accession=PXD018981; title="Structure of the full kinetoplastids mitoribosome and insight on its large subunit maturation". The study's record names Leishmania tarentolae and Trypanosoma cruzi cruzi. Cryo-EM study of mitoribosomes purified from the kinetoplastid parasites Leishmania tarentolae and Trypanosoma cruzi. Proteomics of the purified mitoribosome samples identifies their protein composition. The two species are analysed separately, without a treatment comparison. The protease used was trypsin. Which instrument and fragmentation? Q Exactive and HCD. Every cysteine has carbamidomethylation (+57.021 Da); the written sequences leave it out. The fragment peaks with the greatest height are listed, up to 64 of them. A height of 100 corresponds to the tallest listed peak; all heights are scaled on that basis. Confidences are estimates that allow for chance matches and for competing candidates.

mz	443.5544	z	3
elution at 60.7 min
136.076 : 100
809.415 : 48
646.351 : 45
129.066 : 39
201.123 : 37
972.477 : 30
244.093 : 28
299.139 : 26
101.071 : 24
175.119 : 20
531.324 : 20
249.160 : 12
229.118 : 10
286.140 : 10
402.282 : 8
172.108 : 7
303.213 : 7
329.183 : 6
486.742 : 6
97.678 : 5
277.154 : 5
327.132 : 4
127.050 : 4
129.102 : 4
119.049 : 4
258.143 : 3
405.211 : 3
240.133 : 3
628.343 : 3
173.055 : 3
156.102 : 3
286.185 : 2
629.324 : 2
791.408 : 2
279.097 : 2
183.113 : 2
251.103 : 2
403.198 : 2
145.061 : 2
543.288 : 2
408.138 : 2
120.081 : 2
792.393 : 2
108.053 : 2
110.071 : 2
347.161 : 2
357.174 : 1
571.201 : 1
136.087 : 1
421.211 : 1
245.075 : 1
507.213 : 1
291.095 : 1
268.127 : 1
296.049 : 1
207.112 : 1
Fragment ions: a2 (101.071), b2 (129.066), imm Y (136.076), int(GD-CO) (145.061), int(GD) (173.055), y1 (175.119), int(DI-CO) (201.123), int(DI) (229.118), b3 (244.093), int(DE) (245.075), int(IY-CO) (249.160), int(YD-CO) (251.103), int(IY) (277.154), int(YD) (279.097), int(GDI) (286.140), y2-NH3 (286.185), int(YY-CO) (299.139), y2 (303.213), int(YY) (327.132), a4 (329.183), b4 (357.174), y3 (402.282), y6++ (405.211), int(YDE) (408.138), y7++ (486.742), y4 (531.324), y8++ (543.288), int(YYDE) (571.201), y5-H2O (628.343), y5-NH3 (629.324), y5 (646.351), y6-H2O (791.408), y6-NH3 (792.393), y6 (809.415), y7 (972.477)
Proposed peptides:
  AGDIYYDEVKR (prob. 99%)
Modifications: none; Theoretical neutral mass: 1327.6408 Da; Precursor mass error: +0.4 ppm; Matched intensity: 91%; Protein's organism: Leishmania tarentolae; Observed mass: 1327.641 Da; Stretches of unproven order: A1-G2